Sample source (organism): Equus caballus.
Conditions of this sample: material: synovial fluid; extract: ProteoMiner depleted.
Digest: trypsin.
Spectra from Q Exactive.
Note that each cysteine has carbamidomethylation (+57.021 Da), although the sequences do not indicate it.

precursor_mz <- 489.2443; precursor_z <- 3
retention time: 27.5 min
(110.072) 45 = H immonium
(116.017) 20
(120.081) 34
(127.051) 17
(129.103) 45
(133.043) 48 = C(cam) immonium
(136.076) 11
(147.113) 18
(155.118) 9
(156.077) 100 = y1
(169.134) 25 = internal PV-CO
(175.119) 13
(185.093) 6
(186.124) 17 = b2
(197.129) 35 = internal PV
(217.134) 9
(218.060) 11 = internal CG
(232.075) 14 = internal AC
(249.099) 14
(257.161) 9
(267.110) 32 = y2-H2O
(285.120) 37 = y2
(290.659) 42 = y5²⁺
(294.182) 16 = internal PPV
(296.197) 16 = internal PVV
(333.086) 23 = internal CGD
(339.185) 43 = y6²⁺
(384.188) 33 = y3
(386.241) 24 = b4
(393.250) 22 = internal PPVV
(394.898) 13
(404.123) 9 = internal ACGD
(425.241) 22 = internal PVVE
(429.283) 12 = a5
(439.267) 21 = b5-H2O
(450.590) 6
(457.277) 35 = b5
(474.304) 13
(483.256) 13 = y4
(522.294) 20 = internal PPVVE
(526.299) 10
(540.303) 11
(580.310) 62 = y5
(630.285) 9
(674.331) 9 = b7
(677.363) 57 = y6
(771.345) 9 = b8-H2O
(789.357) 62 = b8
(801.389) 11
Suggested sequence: KGTVACGDPPVVEH (confidence 99%)
PTMs: only the fixed ones | Elemental formula: C62H100N18O21S | Calculated monoisotopic mass: 1464.7031 Da | Intensity explained: 77% | Bond coverage: 10 of 13 | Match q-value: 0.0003 | Precursor neutral mass: 1464.711 Da | Order not fixed by the main ion series: K1-G2, T3-V4, C6-G7